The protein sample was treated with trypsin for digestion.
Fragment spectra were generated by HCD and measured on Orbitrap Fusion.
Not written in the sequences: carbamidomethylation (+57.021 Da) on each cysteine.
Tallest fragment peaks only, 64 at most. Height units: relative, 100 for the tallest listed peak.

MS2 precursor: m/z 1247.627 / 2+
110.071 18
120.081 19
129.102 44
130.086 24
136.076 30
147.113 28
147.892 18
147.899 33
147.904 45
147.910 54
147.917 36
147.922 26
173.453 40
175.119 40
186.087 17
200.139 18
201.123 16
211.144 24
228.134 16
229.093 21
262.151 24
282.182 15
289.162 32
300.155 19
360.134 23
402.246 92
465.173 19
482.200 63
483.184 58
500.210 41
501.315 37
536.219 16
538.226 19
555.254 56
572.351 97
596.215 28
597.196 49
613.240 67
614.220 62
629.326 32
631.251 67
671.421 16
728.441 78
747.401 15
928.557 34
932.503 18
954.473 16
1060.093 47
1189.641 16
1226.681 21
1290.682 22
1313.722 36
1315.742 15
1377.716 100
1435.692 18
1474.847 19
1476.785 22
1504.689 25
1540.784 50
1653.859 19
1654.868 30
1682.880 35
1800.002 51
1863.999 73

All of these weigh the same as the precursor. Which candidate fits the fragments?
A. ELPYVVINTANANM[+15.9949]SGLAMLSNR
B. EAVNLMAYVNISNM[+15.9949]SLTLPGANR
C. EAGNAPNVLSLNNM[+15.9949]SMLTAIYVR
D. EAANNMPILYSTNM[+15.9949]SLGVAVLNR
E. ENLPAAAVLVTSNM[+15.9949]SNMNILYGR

(D)

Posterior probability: 99%
Fragment assignments:
1377.72 → y13
572.35 → y5
402.25 → y3
728.44 → y7
1864.00 → y17
613.24 → b6-H2O
631.25 → b6
482.20 → b5-H2O
614.22 → b6-NH3
483.18 → b5-NH3
1800.00 → y17-CH4SO
1540.78 → y14
500.21 → b5
175.12 → y1
501.32 → y4
1313.72 → y13-CH4SO
928.56 → y9
289.16 → y2
136.08 → Imm-Y
1654.87 → y15 isotope
211.14 → internal PI
360.13 → internal NNM
1290.68 → y12
1476.79 → y14-CH4SO
1226.68 → y12-CH4SO
229.09 → internal NN
1653.86 → y15
932.50 → y17++
200.14 → internal LN-CO
186.09 → internal AN
201.12 → internal SL
228.13 → internal LN
954.47 → b9
1189.64 → y11
671.42 → y6